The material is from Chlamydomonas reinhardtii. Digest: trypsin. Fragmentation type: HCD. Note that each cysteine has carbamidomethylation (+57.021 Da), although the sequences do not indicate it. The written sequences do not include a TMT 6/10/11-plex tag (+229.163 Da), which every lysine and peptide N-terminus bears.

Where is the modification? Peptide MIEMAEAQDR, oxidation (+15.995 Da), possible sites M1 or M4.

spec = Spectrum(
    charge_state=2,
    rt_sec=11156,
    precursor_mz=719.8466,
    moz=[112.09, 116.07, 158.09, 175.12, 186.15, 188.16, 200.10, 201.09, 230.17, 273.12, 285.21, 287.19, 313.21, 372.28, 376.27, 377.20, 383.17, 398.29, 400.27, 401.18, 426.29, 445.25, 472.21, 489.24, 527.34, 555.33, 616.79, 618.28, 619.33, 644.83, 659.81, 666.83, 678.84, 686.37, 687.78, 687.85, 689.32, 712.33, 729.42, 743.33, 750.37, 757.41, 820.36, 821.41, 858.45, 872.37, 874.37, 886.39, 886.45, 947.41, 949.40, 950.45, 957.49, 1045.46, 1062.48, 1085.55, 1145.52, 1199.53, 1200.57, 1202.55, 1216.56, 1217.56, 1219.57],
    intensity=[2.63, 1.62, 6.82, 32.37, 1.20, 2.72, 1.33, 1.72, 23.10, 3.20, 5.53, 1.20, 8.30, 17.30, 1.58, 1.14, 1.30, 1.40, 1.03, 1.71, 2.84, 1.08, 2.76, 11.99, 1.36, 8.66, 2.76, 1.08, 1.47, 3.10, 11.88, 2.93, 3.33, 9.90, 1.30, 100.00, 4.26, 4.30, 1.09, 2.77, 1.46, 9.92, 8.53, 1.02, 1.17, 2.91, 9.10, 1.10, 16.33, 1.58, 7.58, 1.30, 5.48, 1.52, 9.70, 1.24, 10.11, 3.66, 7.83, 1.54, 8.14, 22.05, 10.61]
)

The modification is assigned to M1: M(ox)IEMAEAQDR. Take y7+ at 820.36, y8+ at 949.40 and y9+ at 1062.48: this evidence fits M1 and not M4.

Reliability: 99%
Annotation: 175.12 = y1+ | 489.24 = y4+ | 618.28 = y5+ | 689.32 = y6+ | 820.36 = y7+ | 949.40 = y8+ | 1062.48 = y9+ | 377.20 = b1+ | 619.33 = b3+ | 750.37 = b4+ | 821.41 = b5+ | 950.45 = b6+ | 158.09 = y1-NH3+ | 273.12 = y2-NH3+ | 401.18 = y3-NH3+ | 472.21 = y4-NH3+ | 1045.46 = y9-NH3+ | 426.29 = b2-CH4SO+ | 555.33 = b3-CH4SO+ | 686.37 = b4-CH4SO+ | 757.41 = b5-CH4SO+ | 886.45 = b6-CH4SO+ | 957.49 = b7-CH4SO+ | 1200.57 = b9-CH4SO+ | 687.85 = precursor-CH4SO++ | 112.09 = imm(R-NH3) | 230.17 = cleaved tag